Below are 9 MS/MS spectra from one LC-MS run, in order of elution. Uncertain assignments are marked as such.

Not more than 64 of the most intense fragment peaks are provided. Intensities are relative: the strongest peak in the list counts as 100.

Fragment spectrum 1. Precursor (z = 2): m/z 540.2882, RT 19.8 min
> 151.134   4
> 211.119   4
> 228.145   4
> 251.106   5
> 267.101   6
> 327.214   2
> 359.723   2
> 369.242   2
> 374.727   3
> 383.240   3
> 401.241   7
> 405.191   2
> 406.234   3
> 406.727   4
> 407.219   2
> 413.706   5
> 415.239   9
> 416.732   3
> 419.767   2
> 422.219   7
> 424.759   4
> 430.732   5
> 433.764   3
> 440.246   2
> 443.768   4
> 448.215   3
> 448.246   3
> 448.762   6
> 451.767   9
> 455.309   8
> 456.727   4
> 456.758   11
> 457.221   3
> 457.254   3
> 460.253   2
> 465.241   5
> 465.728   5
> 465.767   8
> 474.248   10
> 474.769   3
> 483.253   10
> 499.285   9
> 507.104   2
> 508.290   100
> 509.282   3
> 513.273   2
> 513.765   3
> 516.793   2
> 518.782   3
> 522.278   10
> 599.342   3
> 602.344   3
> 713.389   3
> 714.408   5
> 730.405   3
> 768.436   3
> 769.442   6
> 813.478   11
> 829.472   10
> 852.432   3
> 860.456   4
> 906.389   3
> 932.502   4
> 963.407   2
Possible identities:
- ARVKM(+15.99)QVTM 99%
Share of listed intensity explained: 47% | Residues the ladder does not order: A1-R2
Identified fragments:
> 151.134   4 "?"
> 211.119   4 "b2-NH3"
> 228.145   4 "b2"
> 251.106   5 "y2"
> 267.101   6 "?"
> 327.214   2 "b3"
> 359.723   2 "?"
> 369.242   2 "?"
> 374.727   3 "?"
> 383.240   3 "?"
> 401.241   7 "?"
> 405.191   2 "?"
> 406.234   3 "b7-H2O^2"
> 406.727   4 "b7-NH3^2"
> 407.219   2 "?"
> 413.706   5 "?"
> 415.239   9 "b7^2"
> 416.732   3 "?"
> 419.767   2 "?"
> 422.219   7 "?"
> 424.759   4 "?"
> 430.732   5 "?"
> 433.764   3 "?"
> 440.246   2 "?"
> 443.768   4 "?"
> 448.215   3 "?"
> 448.246   3 "?"
> 448.762   6 "?"
> 451.767   9 "?"
> 455.309   8 "b4"
> 456.727   4 "?"
> 456.758   11 "b8-H2O^2"
> 457.221   3 "?"
> 457.254   3 "b8-NH3^2"
> 460.253   2 "?"
> 465.241   5 "?"
> 465.728   5 "?"
> 465.767   8 "b8^2"
> 474.248   10 "?"
> 474.769   3 "?"
> 483.253   10 "?"
> 499.285   9 "?"
> 507.104   2 "?"
> 508.290   100 "precursor-CH4SO^2"
> 509.282   3 "?"
> 513.273   2 "?"
> 513.765   3 "?"
> 516.793   2 "?"
> 518.782   3 "?"
> 522.278   10 "?"
> 599.342   3 "?"
> 602.344   3 "b5"
> 713.389   3 "?"
> 714.408   5 "?"
> 730.405   3 "b6"
> 768.436   3 "?"
> 769.442   6 "?"
> 813.478   11 "?"
> 829.472   10 "b7"
> 852.432   3 "y7"
> 860.456   4 "?"
> 906.389   3 "?"
> 932.502   4 "?"
> 963.407   2 "?"

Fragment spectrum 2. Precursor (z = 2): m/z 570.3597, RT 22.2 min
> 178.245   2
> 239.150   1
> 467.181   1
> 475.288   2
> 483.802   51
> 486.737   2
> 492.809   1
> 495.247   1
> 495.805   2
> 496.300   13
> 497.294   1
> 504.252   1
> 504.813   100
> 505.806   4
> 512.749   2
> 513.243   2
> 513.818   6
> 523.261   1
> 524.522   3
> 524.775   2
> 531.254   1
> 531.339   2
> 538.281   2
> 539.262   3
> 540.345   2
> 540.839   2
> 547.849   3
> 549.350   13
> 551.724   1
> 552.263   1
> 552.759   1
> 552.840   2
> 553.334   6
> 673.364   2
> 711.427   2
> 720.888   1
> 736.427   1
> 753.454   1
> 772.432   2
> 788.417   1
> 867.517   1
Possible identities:
- VRNNLRVRL 90%
Share of listed intensity explained: 48% | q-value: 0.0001 | Protein: Transitional endoplasmic reticulum ATPase (VCP, P55072) | Protein's organism: Homo sapiens | Residues the ladder does not order: V1-R6, V7-R8
Identified fragments:
> 178.245   2 "?"
> 239.150   1 "b2-NH3"
> 467.181   1 "?"
> 475.288   2 "?"
> 483.802   51 "?"
> 486.737   2 "?"
> 492.809   1 "?"
> 495.247   1 "?"
> 495.805   2 "b8-H2O^2"
> 496.300   13 "b8-NH3^2"
> 497.294   1 "?"
> 504.252   1 "?"
> 504.813   100 "b8^2"
> 505.806   4 "?"
> 512.749   2 "?"
> 513.243   2 "?"
> 513.818   6 "?"
> 523.261   1 "?"
> 524.522   3 "?"
> 524.775   2 "?"
> 531.254   1 "?"
> 531.339   2 "?"
> 538.281   2 "?"
> 539.262   3 "?"
> 540.345   2 "?"
> 540.839   2 "?"
> 547.849   3 "?"
> 549.350   13 "?"
> 551.724   1 "?"
> 552.263   1 "?"
> 552.759   1 "?"
> 552.840   2 "?"
> 553.334   6 "?"
> 673.364   2 "?"
> 711.427   2 "?"
> 720.888   1 "?"
> 736.427   1 "b6-NH3"
> 753.454   1 "b6"
> 772.432   2 "?"
> 788.417   1 "?"
> 867.517   1 "y7-NH3"

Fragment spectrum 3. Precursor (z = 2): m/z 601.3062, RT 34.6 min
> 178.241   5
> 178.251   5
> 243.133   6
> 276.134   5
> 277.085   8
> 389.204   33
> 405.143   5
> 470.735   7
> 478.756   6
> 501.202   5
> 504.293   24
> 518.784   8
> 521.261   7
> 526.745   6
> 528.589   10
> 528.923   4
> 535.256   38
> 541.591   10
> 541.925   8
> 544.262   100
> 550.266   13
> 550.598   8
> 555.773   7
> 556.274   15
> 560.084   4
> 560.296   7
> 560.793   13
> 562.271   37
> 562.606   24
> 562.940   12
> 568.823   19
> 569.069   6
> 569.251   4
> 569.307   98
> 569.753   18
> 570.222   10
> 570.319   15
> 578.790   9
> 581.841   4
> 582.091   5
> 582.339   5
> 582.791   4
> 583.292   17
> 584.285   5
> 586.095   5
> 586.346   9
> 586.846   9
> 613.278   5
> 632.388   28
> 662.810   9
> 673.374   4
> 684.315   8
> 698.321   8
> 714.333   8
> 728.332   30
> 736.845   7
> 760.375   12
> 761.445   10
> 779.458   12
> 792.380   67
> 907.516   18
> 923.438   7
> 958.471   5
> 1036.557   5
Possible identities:
- SRFIKFQEM(+15.99) 99%
Share of listed intensity explained: 26% | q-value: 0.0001 | Protein: DNA replication licensing factor MCM7 (MCM7, P33993) | Protein's organism: Homo sapiens | Residues the ladder does not order: S1-R2, F3-I4
Identified fragments:
> 178.241   5 "?"
> 178.251   5 "?"
> 243.133   6 "?"
> 276.134   5 "?"
> 277.085   8 "y2-H2O"
> 389.204   33 "?"
> 405.143   5 "y3-H2O"
> 470.735   7 "y7-H2O^2"
> 478.756   6 "?"
> 501.202   5 "?"
> 504.293   24 "b4"
> 518.784   8 "b8^2"
> 521.261   7 "?"
> 526.745   6 "?"
> 528.589   10 "?"
> 528.923   4 "?"
> 535.256   38 "?"
> 541.591   10 "?"
> 541.925   8 "?"
> 544.262   100 "?"
> 550.266   13 "?"
> 550.598   8 "?"
> 555.773   7 "?"
> 556.274   15 "?"
> 560.084   4 "?"
> 560.296   7 "?"
> 560.793   13 "?"
> 562.271   37 "?"
> 562.606   24 "?"
> 562.940   12 "?"
> 568.823   19 "?"
> 569.069   6 "?"
> 569.251   4 "?"
> 569.307   98 "precursor-CH4SO^2"
> 569.753   18 "?"
> 570.222   10 "y4"
> 570.319   15 "?"
> 578.790   9 "?"
> 581.841   4 "?"
> 582.091   5 "?"
> 582.339   5 "?"
> 582.791   4 "?"
> 583.292   17 "?"
> 584.285   5 "?"
> 586.095   5 "?"
> 586.346   9 "?"
> 586.846   9 "?"
> 613.278   5 "?"
> 632.388   28 "b5"
> 662.810   9 "?"
> 673.374   4 "?"
> 684.315   8 "?"
> 698.321   8 "y5"
> 714.333   8 "?"
> 728.332   30 "?"
> 736.845   7 "?"
> 760.375   12 "?"
> 761.445   10 "b6-H2O"
> 779.458   12 "b6"
> 792.380   67 "?"
> 907.516   18 "b7"
> 923.438   7 "?"
> 958.471   5 "y7"
> 1036.557   5 "b8"

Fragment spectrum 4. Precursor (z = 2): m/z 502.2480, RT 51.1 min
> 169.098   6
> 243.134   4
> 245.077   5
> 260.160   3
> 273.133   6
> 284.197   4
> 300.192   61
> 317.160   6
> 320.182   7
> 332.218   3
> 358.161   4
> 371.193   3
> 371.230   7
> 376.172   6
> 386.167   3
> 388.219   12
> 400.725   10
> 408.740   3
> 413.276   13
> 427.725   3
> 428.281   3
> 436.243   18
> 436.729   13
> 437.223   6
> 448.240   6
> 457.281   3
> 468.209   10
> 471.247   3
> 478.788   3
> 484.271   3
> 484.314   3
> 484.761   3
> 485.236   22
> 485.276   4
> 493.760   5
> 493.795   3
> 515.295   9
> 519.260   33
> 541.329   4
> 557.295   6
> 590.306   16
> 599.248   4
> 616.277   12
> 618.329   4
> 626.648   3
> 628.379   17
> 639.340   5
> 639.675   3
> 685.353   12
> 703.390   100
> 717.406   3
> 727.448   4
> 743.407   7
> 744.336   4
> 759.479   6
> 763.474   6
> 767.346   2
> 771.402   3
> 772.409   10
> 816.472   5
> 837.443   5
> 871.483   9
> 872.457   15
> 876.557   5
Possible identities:
- AEANVMQQL 99%
Share of listed intensity explained: 19% | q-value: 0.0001 | Protein: Tyrosine-protein kinase SYK (SYK, P43405) | Protein's organism: Homo sapiens | Residues the ladder does not order: A1-N4, Q8-L9
Identified fragments:
> 169.098   6 "?"
> 243.134   4 "y2-NH3"
> 245.077   5 "?"
> 260.160   3 "y2"
> 273.133   6 "?"
> 284.197   4 "?"
> 300.192   61 "?"
> 317.160   6 "?"
> 320.182   7 "?"
> 332.218   3 "?"
> 358.161   4 "?"
> 371.193   3 "y3-NH3"
> 371.230   7 "?"
> 376.172   6 "?"
> 386.167   3 "b4"
> 388.219   12 "y3"
> 400.725   10 "?"
> 408.740   3 "?"
> 413.276   13 "?"
> 427.725   3 "?"
> 428.281   3 "?"
> 436.243   18 "?"
> 436.729   13 "?"
> 437.223   6 "?"
> 448.240   6 "?"
> 457.281   3 "?"
> 468.209   10 "b5-NH3"
> 471.247   3 "?"
> 478.788   3 "?"
> 484.271   3 "?"
> 484.314   3 "?"
> 484.761   3 "?"
> 485.236   22 "b5"
> 485.276   4 "?"
> 493.760   5 "?"
> 493.795   3 "?"
> 515.295   9 "?"
> 519.260   33 "y4"
> 541.329   4 "?"
> 557.295   6 "?"
> 590.306   16 "?"
> 599.248   4 "b6-NH3"
> 616.277   12 "b6"
> 618.329   4 "y5"
> 626.648   3 "?"
> 628.379   17 "?"
> 639.340   5 "?"
> 639.675   3 "?"
> 685.353   12 "?"
> 703.390   100 "?"
> 717.406   3 "?"
> 727.448   4 "?"
> 743.407   7 "?"
> 744.336   4 "b7"
> 759.479   6 "?"
> 763.474   6 "?"
> 767.346   2 "?"
> 771.402   3 "?"
> 772.409   10 "?"
> 816.472   5 "?"
> 837.443   5 "?"
> 871.483   9 "?"
> 872.457   15 "?"
> 876.557   5 "?"
Probably co-isolated: RYAAQLPAL (2+), giving 300.192 (y3), 413.276 (y4), 590.306 (b5), 703.390 (b6), 871.483 (b8)

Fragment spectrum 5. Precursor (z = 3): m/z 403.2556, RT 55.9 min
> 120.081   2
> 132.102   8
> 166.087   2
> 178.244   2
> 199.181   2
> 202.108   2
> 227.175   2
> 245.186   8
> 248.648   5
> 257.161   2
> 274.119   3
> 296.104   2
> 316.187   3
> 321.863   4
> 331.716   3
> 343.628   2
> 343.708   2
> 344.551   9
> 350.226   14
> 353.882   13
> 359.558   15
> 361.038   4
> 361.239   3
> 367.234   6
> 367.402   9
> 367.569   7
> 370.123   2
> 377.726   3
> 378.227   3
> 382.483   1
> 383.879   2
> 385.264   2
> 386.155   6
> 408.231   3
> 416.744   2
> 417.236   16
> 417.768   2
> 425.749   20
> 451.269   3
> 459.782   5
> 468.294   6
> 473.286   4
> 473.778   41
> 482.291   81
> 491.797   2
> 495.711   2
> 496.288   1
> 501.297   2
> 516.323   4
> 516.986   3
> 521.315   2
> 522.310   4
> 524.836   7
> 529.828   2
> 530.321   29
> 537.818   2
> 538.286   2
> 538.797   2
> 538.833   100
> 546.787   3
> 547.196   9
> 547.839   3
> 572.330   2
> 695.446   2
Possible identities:
- KRLDLSHLLL 90%
Share of listed intensity explained: 63% | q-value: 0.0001 | Protein: Protein NLRC5 (NLRC5, Q86WI3) | Protein's organism: Homo sapiens | Residues the ladder does not order: K1-D4, L5-H7
Identified fragments:
> 120.081   2 "?"
> 132.102   8 "y1"
> 166.087   2 "?"
> 178.244   2 "?"
> 199.181   2 "?"
> 202.108   2 "?"
> 227.175   2 "y2-H2O"
> 245.186   8 "y2"
> 248.648   5 "b4-NH3^2"
> 257.161   2 "b4^2"
> 274.119   3 "?"
> 296.104   2 "?"
> 316.187   3 "?"
> 321.863   4 "?"
> 331.716   3 "?"
> 343.628   2 "?"
> 343.708   2 "?"
> 344.551   9 "?"
> 350.226   14 "?"
> 353.882   13 "?"
> 359.558   15 "?"
> 361.038   4 "?"
> 361.239   3 "?"
> 367.234   6 "?"
> 367.402   9 "?"
> 367.569   7 "?"
> 370.123   2 "?"
> 377.726   3 "?"
> 378.227   3 "?"
> 382.483   1 "?"
> 383.879   2 "?"
> 385.264   2 "?"
> 386.155   6 "?"
> 408.231   3 "?"
> 416.744   2 "b7-H2O^2"
> 417.236   16 "b7-NH3^2"
> 417.768   2 "?"
> 425.749   20 "b7^2"
> 451.269   3 "int LSHL"
> 459.782   5 "?"
> 468.294   6 "?"
> 473.286   4 "b8-H2O^2"
> 473.778   41 "b8-NH3^2"
> 482.291   81 "b8^2"
> 491.797   2 "?"
> 495.711   2 "?"
> 496.288   1 "b4-NH3"
> 501.297   2 "?"
> 516.323   4 "?"
> 516.986   3 "?"
> 521.315   2 "?"
> 522.310   4 "?"
> 524.836   7 "?"
> 529.828   2 "b9-H2O^2"
> 530.321   29 "b9-NH3^2"
> 537.818   2 "?"
> 538.286   2 "?"
> 538.797   2 "?"
> 538.833   100 "b9^2"
> 546.787   3 "?"
> 547.196   9 "?"
> 547.839   3 "?"
> 572.330   2 "?"
> 695.446   2 "y6"

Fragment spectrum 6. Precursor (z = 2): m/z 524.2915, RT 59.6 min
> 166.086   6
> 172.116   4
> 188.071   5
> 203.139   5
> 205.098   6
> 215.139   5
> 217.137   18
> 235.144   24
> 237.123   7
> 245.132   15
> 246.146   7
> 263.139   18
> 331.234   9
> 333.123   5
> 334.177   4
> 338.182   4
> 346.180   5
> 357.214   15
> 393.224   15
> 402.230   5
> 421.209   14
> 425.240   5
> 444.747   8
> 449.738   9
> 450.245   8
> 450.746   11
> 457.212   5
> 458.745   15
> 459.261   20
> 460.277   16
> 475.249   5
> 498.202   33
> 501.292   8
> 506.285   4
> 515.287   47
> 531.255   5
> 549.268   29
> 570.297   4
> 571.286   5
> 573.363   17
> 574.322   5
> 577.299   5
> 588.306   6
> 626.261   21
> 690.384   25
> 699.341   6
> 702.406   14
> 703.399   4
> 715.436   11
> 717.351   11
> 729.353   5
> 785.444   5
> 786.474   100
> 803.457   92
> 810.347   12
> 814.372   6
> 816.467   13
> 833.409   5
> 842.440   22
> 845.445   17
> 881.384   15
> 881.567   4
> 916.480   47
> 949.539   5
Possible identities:
- MLTELEKAL 99%
Share of listed intensity explained: 43% | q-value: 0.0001 | Protein: Protein S100-A8 (S100A8, P05109) | Protein's organism: Homo sapiens | Residues the ladder does not order: M1-L2
Identified fragments:
> 166.086   6 "?"
> 172.116   4 "?"
> 188.071   5 "?"
> 203.139   5 "y2"
> 205.098   6 "?"
> 215.139   5 "int LT"
> 217.137   18 "a2"
> 235.144   24 "?"
> 237.123   7 "?"
> 245.132   15 "b2"
> 246.146   7 "?"
> 263.139   18 "?"
> 331.234   9 "y3"
> 333.123   5 "?"
> 334.177   4 "?"
> 338.182   4 "?"
> 346.180   5 "b3"
> 357.214   15 "?"
> 393.224   15 "y7-H2O^2"
> 402.230   5 "y7^2"
> 421.209   14 "?"
> 425.240   5 "?"
> 444.747   8 "?"
> 449.738   9 "b8-H2O^2"
> 450.245   8 "?"
> 450.746   11 "?"
> 457.212   5 "b4-H2O"
> 458.745   15 "b8^2"
> 459.261   20 "?"
> 460.277   16 "y4"
> 475.249   5 "?"
> 498.202   33 "?"
> 501.292   8 "?"
> 506.285   4 "?"
> 515.287   47 "precursor-H2O^2"
> 531.255   5 "?"
> 549.268   29 "?"
> 570.297   4 "b5-H2O"
> 571.286   5 "?"
> 573.363   17 "y5"
> 574.322   5 "?"
> 577.299   5 "?"
> 588.306   6 "b5"
> 626.261   21 "?"
> 690.384   25 "?"
> 699.341   6 "b6-H2O"
> 702.406   14 "y6"
> 703.399   4 "?"
> 715.436   11 "?"
> 717.351   11 "b6"
> 729.353   5 "?"
> 785.444   5 "y7-H2O"
> 786.474   100 "?"
> 803.457   92 "y7"
> 810.347   12 "?"
> 814.372   6 "?"
> 816.467   13 "?"
> 833.409   5 "?"
> 842.440   22 "?"
> 845.445   17 "b7"
> 881.384   15 "?"
> 881.567   4 "?"
> 916.480   47 "b8"
> 949.539   5 "?"
Probably co-isolated: VYADKLLNI (2+), giving 246.146 (y2), 263.139 (b2), 334.177 (b3), 577.299 (b5), 690.384 (b6), 715.436 (y6), 786.474 (y7), 949.539 (y8)

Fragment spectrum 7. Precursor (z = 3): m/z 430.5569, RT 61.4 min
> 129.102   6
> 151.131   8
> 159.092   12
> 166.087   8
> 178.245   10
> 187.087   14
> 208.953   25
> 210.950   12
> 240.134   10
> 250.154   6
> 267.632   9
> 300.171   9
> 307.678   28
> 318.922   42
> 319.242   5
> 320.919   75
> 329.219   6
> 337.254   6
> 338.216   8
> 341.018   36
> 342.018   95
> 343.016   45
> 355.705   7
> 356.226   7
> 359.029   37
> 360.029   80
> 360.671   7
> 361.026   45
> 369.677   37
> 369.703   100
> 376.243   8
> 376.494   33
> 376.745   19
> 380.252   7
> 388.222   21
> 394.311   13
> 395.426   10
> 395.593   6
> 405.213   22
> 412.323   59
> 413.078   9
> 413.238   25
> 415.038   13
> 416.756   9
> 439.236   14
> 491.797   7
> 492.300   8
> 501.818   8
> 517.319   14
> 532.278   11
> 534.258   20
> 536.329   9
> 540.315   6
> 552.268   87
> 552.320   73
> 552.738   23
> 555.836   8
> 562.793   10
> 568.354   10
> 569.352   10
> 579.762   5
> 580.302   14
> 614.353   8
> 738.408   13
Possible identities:
- KYFLWEEKF 99%
Share of listed intensity explained: 28% | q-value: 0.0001 | Protein: GRB2-related adapter protein (GRAP, Q13588) | Protein's organism: Homo sapiens | Residues the ladder does not order: K1-F3, E6-K8
Identified fragments:
> 129.102   6 "?"
> 151.131   8 "?"
> 159.092   12 "Imm-W"
> 166.087   8 "y1"
> 178.245   10 "?"
> 187.087   14 "?"
> 208.953   25 "?"
> 210.950   12 "?"
> 240.134   10 "?"
> 250.154   6 "?"
> 267.632   9 "y4-H2O^2"
> 300.171   9 "?"
> 307.678   28 "?"
> 318.922   42 "?"
> 319.242   5 "?"
> 320.919   75 "?"
> 329.219   6 "?"
> 337.254   6 "?"
> 338.216   8 "?"
> 341.018   36 "?"
> 342.018   95 "?"
> 343.016   45 "?"
> 355.705   7 "?"
> 356.226   7 "?"
> 359.029   37 "?"
> 360.029   80 "?"
> 360.671   7 "y5-H2O^2"
> 361.026   45 "?"
> 369.677   37 "y5^2"
> 369.703   100 "b5^2"
> 376.243   8 "?"
> 376.494   33 "?"
> 376.745   19 "?"
> 380.252   7 "?"
> 388.222   21 "?"
> 394.311   13 "?"
> 395.426   10 "?"
> 395.593   6 "?"
> 405.213   22 "y3-H2O"
> 412.323   59 "?"
> 413.078   9 "?"
> 413.238   25 "?"
> 415.038   13 "?"
> 416.756   9 "?"
> 439.236   14 "b3"
> 491.797   7 "?"
> 492.300   8 "?"
> 501.818   8 "?"
> 517.319   14 "?"
> 532.278   11 "?"
> 534.258   20 "y4-H2O"
> 536.329   9 "?"
> 540.315   6 "?"
> 552.268   87 "y4"
> 552.320   73 "b4"
> 552.738   23 "?"
> 555.836   8 "?"
> 562.793   10 "b8^2"
> 568.354   10 "?"
> 569.352   10 "?"
> 579.762   5 "?"
> 580.302   14 "?"
> 614.353   8 "?"
> 738.408   13 "?"

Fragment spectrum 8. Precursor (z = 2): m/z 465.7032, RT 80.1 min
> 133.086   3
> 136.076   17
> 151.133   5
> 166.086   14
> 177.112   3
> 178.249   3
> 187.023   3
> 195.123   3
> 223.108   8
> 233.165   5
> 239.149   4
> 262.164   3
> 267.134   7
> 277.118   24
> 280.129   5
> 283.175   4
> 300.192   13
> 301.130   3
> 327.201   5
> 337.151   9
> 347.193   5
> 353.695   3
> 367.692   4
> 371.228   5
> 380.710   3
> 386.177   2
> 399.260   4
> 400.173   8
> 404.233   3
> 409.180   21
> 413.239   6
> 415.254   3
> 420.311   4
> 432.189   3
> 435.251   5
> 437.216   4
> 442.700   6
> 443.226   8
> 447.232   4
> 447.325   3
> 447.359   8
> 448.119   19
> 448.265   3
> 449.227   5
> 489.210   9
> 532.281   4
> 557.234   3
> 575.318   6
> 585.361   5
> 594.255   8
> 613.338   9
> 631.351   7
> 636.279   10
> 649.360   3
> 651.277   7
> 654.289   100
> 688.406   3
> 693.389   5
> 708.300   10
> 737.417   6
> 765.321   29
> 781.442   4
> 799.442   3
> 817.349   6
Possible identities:
- (+42.01)-AYPGYGGGF 99%
Share of listed intensity explained: 49% | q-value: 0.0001 | Protein: Grancalcin (GCA, P28676) | Protein's organism: Homo sapiens | Residues the ladder does not order: G4-Y5
Identified fragments:
> 133.086   3 "?"
> 136.076   17 "Imm-Y"
> 151.133   5 "?"
> 166.086   14 "y1"
> 177.112   3 "?"
> 178.249   3 "?"
> 187.023   3 "?"
> 195.123   3 "?"
> 223.108   8 "y2"
> 233.165   5 "?"
> 239.149   4 "?"
> 262.164   3 "?"
> 267.134   7 "?"
> 277.118   24 "b2"
> 280.129   5 "y3"
> 283.175   4 "?"
> 300.192   13 "?"
> 301.130   3 "?"
> 327.201   5 "?"
> 337.151   9 "y4"
> 347.193   5 "?"
> 353.695   3 "?"
> 367.692   4 "?"
> 371.228   5 "?"
> 380.710   3 "?"
> 386.177   2 "?"
> 399.260   4 "?"
> 400.173   8 "?"
> 404.233   3 "?"
> 409.180   21 "?"
> 413.239   6 "?"
> 415.254   3 "?"
> 420.311   4 "?"
> 432.189   3 "int PGYGG"
> 435.251   5 "?"
> 437.216   4 "?"
> 442.700   6 "?"
> 443.226   8 "?"
> 447.232   4 "?"
> 447.325   3 "?"
> 447.359   8 "?"
> 448.119   19 "?"
> 448.265   3 "?"
> 449.227   5 "?"
> 489.210   9 "int PGYGGG"
> 532.281   4 "?"
> 557.234   3 "y6"
> 575.318   6 "?"
> 585.361   5 "?"
> 594.255   8 "b5"
> 613.338   9 "?"
> 631.351   7 "?"
> 636.279   10 "?"
> 649.360   3 "?"
> 651.277   7 "b6"
> 654.289   100 "y7"
> 688.406   3 "?"
> 693.389   5 "?"
> 708.300   10 "b7"
> 737.417   6 "?"
> 765.321   29 "b8"
> 781.442   4 "?"
> 799.442   3 "?"
> 817.349   6 "y8"

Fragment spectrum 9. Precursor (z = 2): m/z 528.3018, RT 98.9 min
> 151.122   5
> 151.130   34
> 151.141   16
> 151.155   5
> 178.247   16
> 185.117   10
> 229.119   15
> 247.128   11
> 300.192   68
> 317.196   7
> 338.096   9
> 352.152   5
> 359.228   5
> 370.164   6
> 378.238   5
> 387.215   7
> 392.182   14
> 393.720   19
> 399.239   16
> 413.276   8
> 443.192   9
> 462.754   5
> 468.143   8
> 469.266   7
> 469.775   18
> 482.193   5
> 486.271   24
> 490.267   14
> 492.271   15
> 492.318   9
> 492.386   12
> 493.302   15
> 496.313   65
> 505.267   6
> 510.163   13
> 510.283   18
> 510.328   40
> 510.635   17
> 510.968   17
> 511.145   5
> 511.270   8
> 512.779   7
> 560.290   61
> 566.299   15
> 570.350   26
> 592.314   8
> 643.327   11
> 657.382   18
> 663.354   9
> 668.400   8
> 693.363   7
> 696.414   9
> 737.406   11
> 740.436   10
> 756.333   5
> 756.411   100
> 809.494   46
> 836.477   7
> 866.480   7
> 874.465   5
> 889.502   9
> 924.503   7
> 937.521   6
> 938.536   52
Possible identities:
- WLM(+15.99)PVIPAL 80%
- W(+15.99)LMPVIPAL 10%
- something else 10%
These differ only in where the modification sits.
Protein: Putative uncharacterized protein C8orf44 (C8orf44, Q96CB5) | Protein's organism: Homo sapiens
Identified fragments for the leading candidate:
> 151.122   5 "?"
> 151.130   34 "?"
> 151.141   16 "?"
> 151.155   5 "?"
> 178.247   16 "?"
> 185.117   10 "?"
> 229.119   15 "?"
> 247.128   11 "?"
> 300.192   68 "y3"
> 317.196   7 "?"
> 338.096   9 "?"
> 352.152   5 "?"
> 359.228   5 "?"
> 370.164   6 "?"
> 378.238   5 "?"
> 387.215   7 "?"
> 392.182   14 "?"
> 393.720   19 "?"
> 399.239   16 "?"
> 413.276   8 "y4"
> 443.192   9 "?"
> 462.754   5 "?"
> 468.143   8 "?"
> 469.266   7 "?"
> 469.775   18 "?"
> 482.193   5 "?"
> 486.271   24 "?"
> 490.267   14 "?"
> 492.271   15 "?"
> 492.318   9 "?"
> 492.386   12 "?"
> 493.302   15 "?"
> 496.313   65 "?"
> 505.267   6 "?"
> 510.163   13 "?"
> 510.283   18 "?"
> 510.328   40 "?"
> 510.635   17 "?"
> 510.968   17 "?"
> 511.145   5 "?"
> 511.270   8 "?"
> 512.779   7 "?"
> 560.290   61 "?"
> 566.299   15 "?"
> 570.350   26 "?"
> 592.314   8 "?"
> 643.327   11 "b5"
> 657.382   18 "?"
> 663.354   9 "?"
> 668.400   8 "?"
> 693.363   7 "?"
> 696.414   9 "?"
> 737.406   11 "?"
> 740.436   10 "?"
> 756.333   5 "?"
> 756.411   100 "b6"
> 809.494   46 "?"
> 836.477   7 "?"
> 866.480   7 "?"
> 874.465   5 "?"
> 889.502   9 "?"
> 924.503   7 "b8"
> 937.521   6 "?"
> 938.536   52 "?"

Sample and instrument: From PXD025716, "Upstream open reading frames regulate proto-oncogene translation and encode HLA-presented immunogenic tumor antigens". Sampled organism(s): Homo sapiens. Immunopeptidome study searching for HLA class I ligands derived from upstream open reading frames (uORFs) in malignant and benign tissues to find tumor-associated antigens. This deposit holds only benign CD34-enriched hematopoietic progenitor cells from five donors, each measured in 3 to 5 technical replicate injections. Keep in mind that nobody digested this sample with a protease before measuring it. Fragmentation: CID.